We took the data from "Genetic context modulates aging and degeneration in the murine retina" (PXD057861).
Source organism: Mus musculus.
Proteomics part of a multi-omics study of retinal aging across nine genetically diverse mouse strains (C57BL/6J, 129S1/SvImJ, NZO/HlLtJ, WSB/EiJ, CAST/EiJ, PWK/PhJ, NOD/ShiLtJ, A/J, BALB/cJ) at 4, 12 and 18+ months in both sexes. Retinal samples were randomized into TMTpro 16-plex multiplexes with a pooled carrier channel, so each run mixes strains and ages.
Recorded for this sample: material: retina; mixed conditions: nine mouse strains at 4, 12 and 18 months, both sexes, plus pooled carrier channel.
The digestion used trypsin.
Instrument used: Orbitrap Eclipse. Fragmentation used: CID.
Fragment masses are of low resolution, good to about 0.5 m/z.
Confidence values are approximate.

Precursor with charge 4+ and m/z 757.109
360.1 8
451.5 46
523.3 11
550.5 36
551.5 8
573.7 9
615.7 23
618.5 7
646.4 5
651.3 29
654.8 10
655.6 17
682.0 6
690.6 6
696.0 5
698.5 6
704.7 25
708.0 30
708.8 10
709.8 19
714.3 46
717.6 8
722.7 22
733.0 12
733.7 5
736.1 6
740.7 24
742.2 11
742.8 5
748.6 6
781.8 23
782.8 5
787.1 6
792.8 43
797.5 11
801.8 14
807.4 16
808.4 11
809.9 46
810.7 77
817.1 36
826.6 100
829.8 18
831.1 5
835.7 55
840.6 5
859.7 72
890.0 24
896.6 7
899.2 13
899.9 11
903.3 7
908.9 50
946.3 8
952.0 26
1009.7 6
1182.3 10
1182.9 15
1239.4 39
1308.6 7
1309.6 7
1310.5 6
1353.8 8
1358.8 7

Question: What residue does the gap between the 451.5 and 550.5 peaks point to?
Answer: The distance between the peaks is 99.0, which fits the residue mass of valine (V), 99.1.

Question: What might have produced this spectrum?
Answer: (ac)-MEGYQRPC(cam)DEVGFNADEAHNIVK(tmtpro)
How sure: 0.99
Other possibilities: nothing close

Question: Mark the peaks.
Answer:
* 451.5 = y1
* 550.5 = y2
* 615.7 = y8++
* 781.8 = y11++
* 809.9 = y12++
* 859.7 = y13++
* 573.7 = y13+++
* 740.7 = y17+++
* 792.8 = y18+++
* 908.9 = y21+++
* 360.1 = b3
* 523.3 = b4
* 651.3 = b5
* 807.4 = b6
* 1308.6 = b10
* 704.7 = b11++
* 733.0 = b12++
* 899.2 = b15++
* 1182.3 = b20++
* 896.6 = y5-H2O
* 797.5 = b13-H2O++
* 654.8 = b10++ or y15+++
* 551.5 = y2 iso1
* 1309.6 = b10 iso1

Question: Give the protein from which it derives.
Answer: Dynein light chain Tctex-type 3 (Dynlt3, P56387), residues 1 to 23.